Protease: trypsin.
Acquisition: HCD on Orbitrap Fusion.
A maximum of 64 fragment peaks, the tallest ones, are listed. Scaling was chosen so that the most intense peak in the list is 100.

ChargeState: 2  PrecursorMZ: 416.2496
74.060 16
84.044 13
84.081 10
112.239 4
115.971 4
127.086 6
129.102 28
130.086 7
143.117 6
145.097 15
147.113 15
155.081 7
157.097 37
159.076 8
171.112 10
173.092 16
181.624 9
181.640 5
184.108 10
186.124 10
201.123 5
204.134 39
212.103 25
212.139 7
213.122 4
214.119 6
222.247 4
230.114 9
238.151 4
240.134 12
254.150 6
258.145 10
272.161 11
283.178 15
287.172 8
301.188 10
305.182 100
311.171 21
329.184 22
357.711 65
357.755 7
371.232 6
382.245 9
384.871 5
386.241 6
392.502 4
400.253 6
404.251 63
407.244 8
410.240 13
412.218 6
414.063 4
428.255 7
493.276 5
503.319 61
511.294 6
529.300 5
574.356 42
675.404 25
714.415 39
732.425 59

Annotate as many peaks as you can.
147.113 y1 | 204.134 y2 | 305.182 y3 | 404.251 y4 | 503.319 y5 | 574.356 y6 | 675.404 y7 | 732.425 y8 | 157.097 b2 | 258.145 b3 | 329.184 b4 | 428.255 b5 | 130.086 y1-NH3 | 186.124 y2-H2O | 287.172 y3-H2O | 386.241 y4-H2O | 714.415 y8-H2O | 357.711 y8-H2O^2 | 240.134 b3-H2O | 311.171 b4-H2O | 410.240 b5-H2O | 129.102 a2 | 301.188 a4 | 400.253 a5 | 407.244 prec-H2O^2 | 143.117 internal AV-CO | 145.097 internal TA-CO | 155.081 internal TA-H2O | 159.076 internal GT | 171.112 internal AV | 173.092 internal TA | 201.123 internal VT | 212.103 internal GTA-H2O | 230.114 internal GTA | 254.150 internal TAV-H2O | 272.161 internal TAV | 74.060 immonium T | 84.081 immonium K-NH3

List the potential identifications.
VGTAVVTGK
Assignment confidence: very high

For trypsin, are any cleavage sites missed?
Missed sites: 0.

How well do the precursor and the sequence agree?
The deviation from the calculated m/z of 416.2504 is -1.8 ppm.

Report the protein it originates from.
Delta-1-pyrroline-5-carboxylate synthase A (P5CSA, P54887), residues 21 to 29 (shared; other genes: 5).